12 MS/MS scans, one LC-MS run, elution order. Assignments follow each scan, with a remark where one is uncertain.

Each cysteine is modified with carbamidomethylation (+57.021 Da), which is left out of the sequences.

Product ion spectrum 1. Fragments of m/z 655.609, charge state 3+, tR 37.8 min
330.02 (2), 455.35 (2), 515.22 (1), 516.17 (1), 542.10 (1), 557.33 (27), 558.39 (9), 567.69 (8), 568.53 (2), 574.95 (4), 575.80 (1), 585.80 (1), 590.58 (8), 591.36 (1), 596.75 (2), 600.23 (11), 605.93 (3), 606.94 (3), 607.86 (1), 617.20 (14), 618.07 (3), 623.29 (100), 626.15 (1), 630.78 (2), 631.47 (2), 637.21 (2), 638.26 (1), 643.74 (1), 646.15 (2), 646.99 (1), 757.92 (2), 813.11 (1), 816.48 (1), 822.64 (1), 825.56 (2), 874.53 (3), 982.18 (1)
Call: S[+79.9663]PGEAKS[+79.9663]PAAVKS[+79.9663]PAEAK - 0.75
Peak identities: 330.02 [y3-NH3], 567.69 [y16(3+)], 574.95 [y11(2+)], 600.23 [y17(3+)], 623.29 [parent-H3PO4(3+)], 757.92 [y14(2+)], 825.56 [b16-H3PO4(2+)], 874.53 [b16(2+)]

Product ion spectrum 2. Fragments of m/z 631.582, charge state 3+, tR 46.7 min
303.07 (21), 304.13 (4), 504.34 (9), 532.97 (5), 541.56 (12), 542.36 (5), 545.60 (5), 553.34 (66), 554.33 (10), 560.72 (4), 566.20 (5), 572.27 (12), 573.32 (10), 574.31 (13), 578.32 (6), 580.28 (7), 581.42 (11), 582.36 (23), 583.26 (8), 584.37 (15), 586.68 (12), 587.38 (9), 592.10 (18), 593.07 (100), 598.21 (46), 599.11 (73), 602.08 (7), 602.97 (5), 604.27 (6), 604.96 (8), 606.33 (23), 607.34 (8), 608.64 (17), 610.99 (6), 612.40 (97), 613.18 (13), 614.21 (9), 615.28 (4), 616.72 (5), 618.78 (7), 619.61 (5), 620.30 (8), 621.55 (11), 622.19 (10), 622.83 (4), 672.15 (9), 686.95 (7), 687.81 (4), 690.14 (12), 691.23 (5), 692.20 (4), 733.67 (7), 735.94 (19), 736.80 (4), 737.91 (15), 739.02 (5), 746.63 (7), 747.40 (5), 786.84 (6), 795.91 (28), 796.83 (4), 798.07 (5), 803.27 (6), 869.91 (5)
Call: GPTS[+79.9663]PST[+79.9663]PRIS[+79.9663]PGDQR - 0.60; or GPTS[+79.9663]PS[+79.9663]TPRIS[+79.9663]PGDQR - 0.15; or GPT[+79.9663]SPST[+79.9663]PRIS[+79.9663]PGDQR - 0.10; or GPT[+79.9663]S[+79.9663]PSTPRIS[+79.9663]PGDQR - 0.05
From protein: Neural proliferation differentiation and control protein 1 (Npdc1, Q64322)
Position in protein: 233-248
Peak identities, taking the likeliest candidate: 303.07 [y2], 553.34 [y9(2+)], 572.27 [y5], 599.11 [parent-H3PO4(3+)], 612.40 [b11-H3PO4(2+)], 690.14 [b7-H3PO4], 691.23 [b7-H3PO4 iso1], 735.94 [y12(2+)], 795.91 [b14(2+)]

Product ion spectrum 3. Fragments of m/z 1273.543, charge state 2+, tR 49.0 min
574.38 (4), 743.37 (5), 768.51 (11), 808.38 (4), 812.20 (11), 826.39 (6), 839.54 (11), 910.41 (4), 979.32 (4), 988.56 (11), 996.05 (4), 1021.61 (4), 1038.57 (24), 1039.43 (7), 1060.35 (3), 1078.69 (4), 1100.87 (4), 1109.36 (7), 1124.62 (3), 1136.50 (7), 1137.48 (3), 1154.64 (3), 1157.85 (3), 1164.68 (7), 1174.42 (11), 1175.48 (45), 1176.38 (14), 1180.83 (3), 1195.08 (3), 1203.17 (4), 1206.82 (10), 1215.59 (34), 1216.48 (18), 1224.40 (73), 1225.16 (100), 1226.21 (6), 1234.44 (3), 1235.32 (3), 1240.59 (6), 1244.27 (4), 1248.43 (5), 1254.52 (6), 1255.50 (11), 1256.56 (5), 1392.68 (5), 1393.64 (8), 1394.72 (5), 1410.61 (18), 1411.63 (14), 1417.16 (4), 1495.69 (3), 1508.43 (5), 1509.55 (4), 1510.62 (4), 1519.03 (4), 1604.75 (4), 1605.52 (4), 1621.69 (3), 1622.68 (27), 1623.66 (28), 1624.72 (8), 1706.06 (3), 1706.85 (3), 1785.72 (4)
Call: AEEAGIGDT[+79.9663]PN[+0.9840]QEDQAAGHVTQAR - 0.75; or AEEAGIGDT[+79.9663]PNQ[+0.9840]EDQAAGHVTQAR - 0.10
Peak identities, taking the likeliest candidate: 574.38 [y5], 743.37 [b8], 768.51 [y7], 812.20 [y15(2+)], 826.39 [b9-H3PO4], 839.54 [y8], 988.56 [y18(2+)], 996.05 [y19-H3PO4(2+)], 1038.57 [y10 or b11-H3PO4], 1124.62 [y22-H3PO4(2+)], 1136.50 [b11], 1137.48 [b11 iso1], 1224.40 [parent-H3PO4(2+)], 1392.68 [y13-H2O], 1393.64 [b13], 1394.72 [b13 iso1], 1410.61 [b14-H3PO4], 1411.63 [b14-H3PO4 iso1], 1604.75 [y15-H2O], 1622.68 [y15], 1623.66 [y15 iso1]

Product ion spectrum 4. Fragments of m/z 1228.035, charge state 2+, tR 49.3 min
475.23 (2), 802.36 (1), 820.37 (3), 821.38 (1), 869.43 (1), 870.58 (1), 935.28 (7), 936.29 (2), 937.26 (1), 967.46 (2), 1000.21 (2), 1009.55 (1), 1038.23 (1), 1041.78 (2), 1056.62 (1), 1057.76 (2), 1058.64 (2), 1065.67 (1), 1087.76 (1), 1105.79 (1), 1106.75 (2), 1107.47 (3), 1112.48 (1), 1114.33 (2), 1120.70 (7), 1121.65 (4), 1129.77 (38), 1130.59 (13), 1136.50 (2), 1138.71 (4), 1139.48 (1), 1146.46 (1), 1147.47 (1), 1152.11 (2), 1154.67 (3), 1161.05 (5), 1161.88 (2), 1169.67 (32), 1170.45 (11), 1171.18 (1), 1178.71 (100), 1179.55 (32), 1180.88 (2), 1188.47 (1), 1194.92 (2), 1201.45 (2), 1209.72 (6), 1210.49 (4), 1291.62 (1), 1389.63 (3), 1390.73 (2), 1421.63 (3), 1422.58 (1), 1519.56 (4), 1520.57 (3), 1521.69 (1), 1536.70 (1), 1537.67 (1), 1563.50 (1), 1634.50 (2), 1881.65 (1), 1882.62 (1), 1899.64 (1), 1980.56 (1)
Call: LQHTGPADDGATRS[+79.9663]PS[+79.9663]IDSIQK picked at isotope +1 - 0.35; or LQHTGPADDGAT[+79.9663]RSPS[+79.9663]IDSIQK picked at isotope +1 - 0.30; or LQHTGPADDGATRS[+79.9663]PSIDS[+79.9663]IQK picked at isotope +1 - 0.10; or LQHTGPADDGAT[+79.9663]RSPSIDS[+79.9663]IQK picked at isotope +1 - 0.10
From protein: Plakophilin-4 (Pkp4, Q68FH0)
Position in protein: 496-517
Peak identities, taking the likeliest candidate: 820.37 [b8], 821.38 [b8 iso1], 869.43 [y8-H3PO4], 935.28 [b9], 936.29 [b9 iso1], 1106.75 [y20(2+)], 1154.67 [b21(2+)], 1178.71 [parent-H3PO4(2+)], 1389.63 [b14-H3PO4], 1390.73 [b14-H3PO4 iso1], 1421.63 [y13-H3PO4], 1422.58 [y13-H3PO4 iso1], 1519.56 [y13], 1520.57 [y13 iso1], 1536.70 [y14-H3PO4], 1537.67 [y14-H3PO4 iso1], 1881.65 [b18-H3PO4], 1882.62 [b18-H3PO4 iso1]

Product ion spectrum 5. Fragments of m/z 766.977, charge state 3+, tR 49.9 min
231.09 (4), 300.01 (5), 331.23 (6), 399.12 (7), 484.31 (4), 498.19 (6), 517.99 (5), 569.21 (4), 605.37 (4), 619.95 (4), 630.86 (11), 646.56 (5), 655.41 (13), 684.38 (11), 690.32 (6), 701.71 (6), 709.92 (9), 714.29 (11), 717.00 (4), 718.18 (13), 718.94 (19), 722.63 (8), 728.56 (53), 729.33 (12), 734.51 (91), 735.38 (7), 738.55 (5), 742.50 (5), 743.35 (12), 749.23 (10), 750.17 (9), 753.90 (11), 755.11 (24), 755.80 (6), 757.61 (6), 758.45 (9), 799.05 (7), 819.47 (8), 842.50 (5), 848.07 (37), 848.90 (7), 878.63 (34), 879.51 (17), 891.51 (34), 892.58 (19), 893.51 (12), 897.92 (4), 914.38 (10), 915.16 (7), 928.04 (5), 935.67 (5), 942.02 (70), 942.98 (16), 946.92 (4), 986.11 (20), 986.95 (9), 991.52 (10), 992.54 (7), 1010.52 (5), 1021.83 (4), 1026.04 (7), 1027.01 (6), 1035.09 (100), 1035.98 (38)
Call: TESVTSGPLS[+79.9663]PEGS[+79.9663]PSKS[+79.9663]PSK - 0.65; or TESVTSGPLS[+79.9663]PEGSPS[+79.9663]KS[+79.9663]PSK - 0.15; or TESVTSGPLS[+79.9663]PEGS[+79.9663]PS[+79.9663]KSPSK - 0.05; or TESVTSGPLS[+79.9663]PEGS[+79.9663]PSKSPS[+79.9663]K - 0.05
From protein: Beta-adducin (Add2, Q9QYB8)
Position in protein: 683-703
Peak identities, taking the likeliest candidate: 231.09 [b2], 331.23 [y3], 399.12 [b4-H2O], 498.19 [y4], 605.37 [b6], 630.86 [y11(2+)], 714.29 [y12(2+)], 734.51 [parent-H3PO4(3+)], 799.05 [y15-H3PO4(2+)], 819.47 [y14(2+)], 842.50 [y16-H3PO4(2+)], 848.07 [y15(2+)], 891.51 [y16(2+)], 942.02 [y17(2+)], 986.11 [y19-H3PO4(2+)], 991.52 [y18(2+)], 1035.09 [y19(2+)]

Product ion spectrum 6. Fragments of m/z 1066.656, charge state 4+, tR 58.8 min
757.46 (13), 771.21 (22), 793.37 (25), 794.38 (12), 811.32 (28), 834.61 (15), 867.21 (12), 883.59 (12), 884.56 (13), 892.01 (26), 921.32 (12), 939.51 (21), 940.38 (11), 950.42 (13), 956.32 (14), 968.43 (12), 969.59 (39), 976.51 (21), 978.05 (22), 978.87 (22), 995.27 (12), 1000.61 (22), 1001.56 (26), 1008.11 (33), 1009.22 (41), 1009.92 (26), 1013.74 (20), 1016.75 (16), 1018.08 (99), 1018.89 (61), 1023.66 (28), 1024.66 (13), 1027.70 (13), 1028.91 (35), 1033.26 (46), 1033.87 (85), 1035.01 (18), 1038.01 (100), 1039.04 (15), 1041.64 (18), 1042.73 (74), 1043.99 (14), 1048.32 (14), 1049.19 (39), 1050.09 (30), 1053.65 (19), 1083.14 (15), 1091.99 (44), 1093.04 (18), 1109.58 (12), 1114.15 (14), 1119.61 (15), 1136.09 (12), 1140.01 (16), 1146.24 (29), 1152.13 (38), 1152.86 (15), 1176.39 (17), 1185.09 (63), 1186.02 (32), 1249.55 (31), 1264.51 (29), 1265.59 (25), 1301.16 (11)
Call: FTGYQTIQQQSSS[+79.9663]ETEGEGGNTADAS[+79.9663]S[+79.9663]EEEGDRVEDGK - 0.20; or FTGYQTIQQQSS[+79.9663]SETEGEGGNTADAS[+79.9663]S[+79.9663]EEEGDRVEDGK - 0.15; or FTGYQTIQQQS[+79.9663]SSETEGEGGNTADAS[+79.9663]S[+79.9663]EEEGDRVEDGK - 0.15; or FTGYQTIQQQSSS[+79.9663]ETEGEGGNT[+79.9663]ADASS[+79.9663]EEEGDRVEDGK - 0.05
Peak identities, taking the likeliest candidate: 793.37 [b7-H2O], 794.38 [b7-H2O iso1], 811.32 [b7], 939.51 [b8], 940.38 [b8 iso1], 1091.99 [y20(2+)], 1152.13 [y31(3+)], 1185.09 [y22(2+)], 1249.55 [y23(2+)]

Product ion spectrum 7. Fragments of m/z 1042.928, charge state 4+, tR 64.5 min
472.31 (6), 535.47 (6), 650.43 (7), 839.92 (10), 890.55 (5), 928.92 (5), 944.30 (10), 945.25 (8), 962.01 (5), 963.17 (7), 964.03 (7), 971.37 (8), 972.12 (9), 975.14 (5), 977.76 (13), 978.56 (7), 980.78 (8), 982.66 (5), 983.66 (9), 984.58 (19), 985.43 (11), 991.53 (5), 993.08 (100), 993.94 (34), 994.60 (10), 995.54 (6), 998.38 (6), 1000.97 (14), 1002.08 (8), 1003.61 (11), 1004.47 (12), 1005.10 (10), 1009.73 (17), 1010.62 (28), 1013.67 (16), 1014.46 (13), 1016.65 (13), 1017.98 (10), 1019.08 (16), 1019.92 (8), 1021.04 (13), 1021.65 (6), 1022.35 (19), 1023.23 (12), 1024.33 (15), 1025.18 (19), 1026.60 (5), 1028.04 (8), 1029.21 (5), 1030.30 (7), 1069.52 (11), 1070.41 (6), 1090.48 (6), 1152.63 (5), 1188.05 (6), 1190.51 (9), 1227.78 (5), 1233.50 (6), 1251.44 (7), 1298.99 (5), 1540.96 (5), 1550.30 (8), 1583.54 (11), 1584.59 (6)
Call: ETEVSKGSAES[+79.9663]PDEGITTTEGEGECEQT[+79.9663]PEELEPVEK picked at isotope +1 - 0.20; or ETEVS[+79.9663]KGSAES[+79.9663]PDEGITTTEGEGECEQTPEELEPVEK picked at isotope +1 - 0.10; or ETEVSKGS[+79.9663]AES[+79.9663]PDEGITTTEGEGECEQTPEELEPVEK picked at isotope +1 - 0.10; or ETEVSKGSAES[+79.9663]PDEGIT[+79.9663]TTEGEGECEQTPEELEPVEK picked at isotope +1 - 0.05
Peak identities, taking the likeliest candidate: 472.31 [y4], 535.47 [y9(2+)], 650.43 [b13-H3PO4(2+)], 971.37 [y17-H3PO4(2+)], 1069.52 [y9], 1070.41 [y9 iso1], 1152.63 [y10-H3PO4], 1233.50 [y10-NH3], 1550.30 [b28(2+)], 1583.54 [b15], 1584.59 [b15 iso1]

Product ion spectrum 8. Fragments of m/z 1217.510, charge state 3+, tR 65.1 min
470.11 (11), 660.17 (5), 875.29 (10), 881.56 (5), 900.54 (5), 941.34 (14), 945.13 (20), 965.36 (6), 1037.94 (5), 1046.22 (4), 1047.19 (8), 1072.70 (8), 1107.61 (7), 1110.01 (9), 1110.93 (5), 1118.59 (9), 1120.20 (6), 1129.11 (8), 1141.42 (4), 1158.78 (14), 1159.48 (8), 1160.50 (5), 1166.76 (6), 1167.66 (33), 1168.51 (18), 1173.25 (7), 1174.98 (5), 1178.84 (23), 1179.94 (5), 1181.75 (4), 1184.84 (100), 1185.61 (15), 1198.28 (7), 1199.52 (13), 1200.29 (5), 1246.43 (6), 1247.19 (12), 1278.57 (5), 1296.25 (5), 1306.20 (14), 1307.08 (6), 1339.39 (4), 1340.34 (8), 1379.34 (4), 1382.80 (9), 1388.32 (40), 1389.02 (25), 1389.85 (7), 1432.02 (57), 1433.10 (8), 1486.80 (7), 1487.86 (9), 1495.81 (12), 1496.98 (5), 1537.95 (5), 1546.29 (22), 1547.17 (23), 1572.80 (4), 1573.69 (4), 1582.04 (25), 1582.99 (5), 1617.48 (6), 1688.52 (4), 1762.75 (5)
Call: AESSAATQS[+79.9663]PSVSSSSSGAEPSALGGGGGS[+79.9663]PGACPALGAK picked at isotope +1 - 0.15; or AESSAATQS[+79.9663]PSVSSSSSGAEPS[+79.9663]ALGGGGGSPGACPALGAK picked at isotope +1 - 0.10
Peak identities, taking the likeliest candidate: 881.56 [y20(2+)], 941.34 [y10], 945.13 [b20(2+)], 1072.70 [b23(2+)], 1120.20 [b24-H2O(2+)], 1129.11 [b24(2+)], 1174.98 [y27-H2O(2+)], 1178.84 [y28-H3PO4(2+)], 1181.75 [y14-H3PO4], 1184.84 [parent-H3PO4(3+)], 1306.20 [b30-H3PO4(2+)], 1432.02 [b32(2+)], 1547.17 [b35-H3PO4(2+)]

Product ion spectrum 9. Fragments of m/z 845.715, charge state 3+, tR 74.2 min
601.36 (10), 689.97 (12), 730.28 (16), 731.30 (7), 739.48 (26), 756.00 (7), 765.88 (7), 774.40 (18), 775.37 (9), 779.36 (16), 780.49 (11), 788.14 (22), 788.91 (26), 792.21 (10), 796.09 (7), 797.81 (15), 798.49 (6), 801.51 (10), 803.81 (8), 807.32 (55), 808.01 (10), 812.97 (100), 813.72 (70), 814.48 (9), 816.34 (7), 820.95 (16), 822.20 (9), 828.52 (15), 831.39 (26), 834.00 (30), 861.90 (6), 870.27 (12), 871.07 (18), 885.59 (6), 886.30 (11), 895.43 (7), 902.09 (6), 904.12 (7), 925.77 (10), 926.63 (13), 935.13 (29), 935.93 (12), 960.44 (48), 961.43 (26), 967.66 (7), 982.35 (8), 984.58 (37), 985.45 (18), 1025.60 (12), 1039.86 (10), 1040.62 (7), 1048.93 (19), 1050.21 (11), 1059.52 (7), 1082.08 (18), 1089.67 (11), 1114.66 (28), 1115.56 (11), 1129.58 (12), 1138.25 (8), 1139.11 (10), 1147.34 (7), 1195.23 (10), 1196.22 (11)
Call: GSYMEVEDNRS[+79.9663]QVETEDLILK - 0.99
From protein: Aquaporin-4 (Aqp4, P55088)
Position in protein: 275-295
Peak identities: 601.36 [y5], 689.97 [b12-H3PO4(2+)], 730.28 [y6], 731.30 [y6 iso1], 756.00 [y12(2+)], 796.09 [b7], 831.39 [y7], 870.27 [y14(2+)], 935.13 [y15(2+)], 960.44 [y8], 961.43 [y8 iso1], 984.58 [y16(2+)], 1025.60 [b17(2+)], 1048.93 [y17(2+)], 1059.52 [y9], 1082.08 [b18(2+)], 1089.67 [b19-H3PO4(2+)], 1114.66 [y18(2+)], 1195.23 [b20(2+)], 1196.22 [y19(2+)]

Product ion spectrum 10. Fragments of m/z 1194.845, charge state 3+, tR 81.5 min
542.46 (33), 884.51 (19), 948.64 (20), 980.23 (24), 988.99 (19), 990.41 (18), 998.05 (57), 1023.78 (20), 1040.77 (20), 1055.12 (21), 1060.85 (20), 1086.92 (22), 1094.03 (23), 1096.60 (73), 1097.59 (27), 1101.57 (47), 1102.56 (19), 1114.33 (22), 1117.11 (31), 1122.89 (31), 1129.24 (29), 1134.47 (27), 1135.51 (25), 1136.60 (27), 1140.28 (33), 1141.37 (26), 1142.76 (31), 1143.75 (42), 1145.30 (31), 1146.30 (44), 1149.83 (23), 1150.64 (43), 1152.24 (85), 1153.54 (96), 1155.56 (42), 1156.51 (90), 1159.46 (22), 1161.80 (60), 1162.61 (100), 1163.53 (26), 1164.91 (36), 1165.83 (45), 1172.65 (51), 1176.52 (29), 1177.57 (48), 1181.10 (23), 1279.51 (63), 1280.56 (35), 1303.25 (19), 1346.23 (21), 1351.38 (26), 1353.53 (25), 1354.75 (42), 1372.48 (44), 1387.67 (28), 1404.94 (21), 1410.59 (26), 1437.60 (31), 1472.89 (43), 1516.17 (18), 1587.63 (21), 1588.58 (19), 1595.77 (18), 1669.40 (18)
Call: SFADENNVFHDPVDGWQNETPSGSLES[+79.9663]PAQAR picked at isotope +1 - 0.70; or SFADEN[+0.9840]NVFHDPVDGWQNETPSGSLES[+79.9663]PAQAR - 0.05
Peak identities, taking the likeliest candidate: 542.46 [y5], 980.23 [b17(2+)], 998.05 [y18(2+)], 1101.57 [b19(2+)], 1152.24 [b20(2+)], 1153.54 [y21(2+)], 1165.83 [y31(3+)], 1279.51 [y12 or y23(2+)], 1353.53 [y24(2+)], 1437.60 [b26(2+)], 1472.89 [b13], 1595.77 [b29-H2O(2+)]

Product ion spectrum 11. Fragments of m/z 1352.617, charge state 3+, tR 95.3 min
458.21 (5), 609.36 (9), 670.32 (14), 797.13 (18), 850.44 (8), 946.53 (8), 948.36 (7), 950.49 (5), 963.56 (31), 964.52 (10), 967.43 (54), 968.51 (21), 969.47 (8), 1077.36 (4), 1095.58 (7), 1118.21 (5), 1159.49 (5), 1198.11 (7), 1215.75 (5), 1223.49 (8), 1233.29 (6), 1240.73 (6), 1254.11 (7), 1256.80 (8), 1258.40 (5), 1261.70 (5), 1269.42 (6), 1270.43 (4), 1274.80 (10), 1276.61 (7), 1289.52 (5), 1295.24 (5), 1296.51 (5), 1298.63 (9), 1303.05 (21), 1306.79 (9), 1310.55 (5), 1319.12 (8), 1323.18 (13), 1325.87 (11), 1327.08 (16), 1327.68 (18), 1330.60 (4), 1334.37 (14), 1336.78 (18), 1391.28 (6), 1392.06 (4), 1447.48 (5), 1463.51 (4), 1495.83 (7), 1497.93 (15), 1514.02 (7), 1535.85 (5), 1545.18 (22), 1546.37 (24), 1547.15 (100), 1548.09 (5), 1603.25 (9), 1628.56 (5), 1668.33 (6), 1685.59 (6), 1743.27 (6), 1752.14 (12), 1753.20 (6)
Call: QILPTPSLIPTIEEEDS[+79.9663]DEDCPQGSQQPSLPDPVSR picked at isotope +1 - 0.45; or QILPTPSLIPTIEEEDSDEDCPQ[+0.9840]GS[+79.9663]QQPSLPDPVSR - 0.30; or QILPTPSLIPTIEEEDSDEDCPQGS[+79.9663]QQPSLPDPVSR picked at isotope +1 - 0.05
Peak identities, taking the likeliest candidate: 458.21 [y4], 670.32 [y6], 797.13 [y15(2+)], 850.44 [b8], 946.53 [b9-NH3], 950.49 [y9-NH3], 963.56 [b9], 964.52 [b9 iso1], 967.43 [y9], 968.51 [y9 iso1], 1095.58 [y10], 1223.49 [y11], 1256.80 [b12-H2O], 1274.80 [b12], 1310.55 [y12], 1391.28 [y24(2+)], 1447.48 [y25(2+)], 1497.93 [y26(2+) or y27-H3PO4(2+)], 1535.85 [b27-H2O(2+)], 1546.37 [y27(2+)], 1603.25 [y28(2+)], 1752.14 [y31(2+)]

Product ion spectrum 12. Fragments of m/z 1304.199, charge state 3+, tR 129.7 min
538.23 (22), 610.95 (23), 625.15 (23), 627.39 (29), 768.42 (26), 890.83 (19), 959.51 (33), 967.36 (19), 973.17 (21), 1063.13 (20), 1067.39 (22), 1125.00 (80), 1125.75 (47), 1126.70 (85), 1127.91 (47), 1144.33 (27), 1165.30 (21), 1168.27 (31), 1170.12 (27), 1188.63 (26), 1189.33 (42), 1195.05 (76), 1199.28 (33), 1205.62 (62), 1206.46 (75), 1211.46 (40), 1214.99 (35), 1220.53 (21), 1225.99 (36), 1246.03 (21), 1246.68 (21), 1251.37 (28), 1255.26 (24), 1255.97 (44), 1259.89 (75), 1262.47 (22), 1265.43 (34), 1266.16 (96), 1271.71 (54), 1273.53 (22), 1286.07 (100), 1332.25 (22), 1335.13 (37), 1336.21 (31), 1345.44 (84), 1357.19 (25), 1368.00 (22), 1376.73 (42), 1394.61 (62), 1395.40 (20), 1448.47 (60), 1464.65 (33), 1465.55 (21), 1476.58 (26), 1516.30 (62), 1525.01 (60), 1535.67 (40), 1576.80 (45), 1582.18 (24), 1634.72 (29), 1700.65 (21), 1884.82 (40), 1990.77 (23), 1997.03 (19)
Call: EAQGQEGEEAEEGEEKEEEEGAAATSPPAEEAAS[+79.9663]PEK picked at isotope +1 - 0.25; or EAQGQEGEEAEEGEEKEEEEGAAATS[+79.9663]PPAEEAASPEK picked at isotope +1 - 0.25
Peak identities, taking the likeliest candidate: 625.15 [b6-H2O], 768.42 [y15(2+)], 1205.62 [y11], 1376.73 [y26(2+)], 1464.65 [y14], 1465.55 [y14 iso1], 1476.58 [y28(2+) or b29-H2O(2+)], 1535.67 [y15]

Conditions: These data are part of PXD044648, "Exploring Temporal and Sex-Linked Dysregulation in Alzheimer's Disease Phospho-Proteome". The sample was obtained from Mus musculus. Conditions of this sample: material: hippocampus; time: 9 months of age; extract: TiO2-enriched phosphopeptides. Digest: trypsin. Spectra were recorded on LTQ Orbitrap Elite using CID fragmentation. Expect fragment mass errors of up to 0.5 m/z.